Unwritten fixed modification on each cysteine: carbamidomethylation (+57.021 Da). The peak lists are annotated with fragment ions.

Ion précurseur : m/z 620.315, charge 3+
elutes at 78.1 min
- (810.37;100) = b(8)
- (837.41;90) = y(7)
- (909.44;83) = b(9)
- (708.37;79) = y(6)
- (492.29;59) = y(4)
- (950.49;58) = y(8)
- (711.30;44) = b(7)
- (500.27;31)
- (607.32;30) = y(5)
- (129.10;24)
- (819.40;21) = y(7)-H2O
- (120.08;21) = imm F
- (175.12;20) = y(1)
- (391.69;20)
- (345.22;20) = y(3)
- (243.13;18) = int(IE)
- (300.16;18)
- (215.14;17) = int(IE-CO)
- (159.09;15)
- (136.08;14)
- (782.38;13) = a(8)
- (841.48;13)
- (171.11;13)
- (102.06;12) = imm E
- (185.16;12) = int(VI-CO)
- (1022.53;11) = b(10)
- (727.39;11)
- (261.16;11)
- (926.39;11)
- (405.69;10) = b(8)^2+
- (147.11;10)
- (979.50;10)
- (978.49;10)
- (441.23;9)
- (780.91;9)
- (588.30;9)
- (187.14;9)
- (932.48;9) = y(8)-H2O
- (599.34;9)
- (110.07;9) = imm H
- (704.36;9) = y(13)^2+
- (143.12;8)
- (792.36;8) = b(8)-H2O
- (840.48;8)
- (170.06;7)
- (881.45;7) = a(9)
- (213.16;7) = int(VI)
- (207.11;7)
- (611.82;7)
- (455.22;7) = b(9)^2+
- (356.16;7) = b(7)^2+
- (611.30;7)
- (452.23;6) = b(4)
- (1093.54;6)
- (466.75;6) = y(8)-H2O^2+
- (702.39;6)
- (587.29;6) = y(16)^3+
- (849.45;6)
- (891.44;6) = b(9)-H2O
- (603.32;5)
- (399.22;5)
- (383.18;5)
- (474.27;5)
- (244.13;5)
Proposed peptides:
1) VSQHGSDVVIETDFGLR (secure, 99%)
Molecular formula: C80H127N23O28 | Share of listed intensity explained: 70% | Cleavages seen: 11 of 16 | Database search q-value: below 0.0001 | Protein: Mucin-2 (Fcgbp, E9Q9C6) | Protein positions: 933-949 | Protein's organism: Mus musculus | Stretches of unproven order: S2-H4, G5-D7, G15-L16
Apparently also in the isolation window: VAEVLQVPPMR/2 at m/z 619.85, with b(2) 171.11, b(3) 300.16, b(4) 399.22, y(4) 500.27, y(5) 599.34, y(6) 727.39, y(7) 840.48

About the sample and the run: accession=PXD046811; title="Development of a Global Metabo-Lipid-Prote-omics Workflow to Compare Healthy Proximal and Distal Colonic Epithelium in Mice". The sample under study is from Mus musculus. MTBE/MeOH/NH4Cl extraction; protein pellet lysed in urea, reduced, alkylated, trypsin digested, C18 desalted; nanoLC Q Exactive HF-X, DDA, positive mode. enzyme=trypsin. The instrument was Q Exactive HF-X, and the fragmentation method was HCD.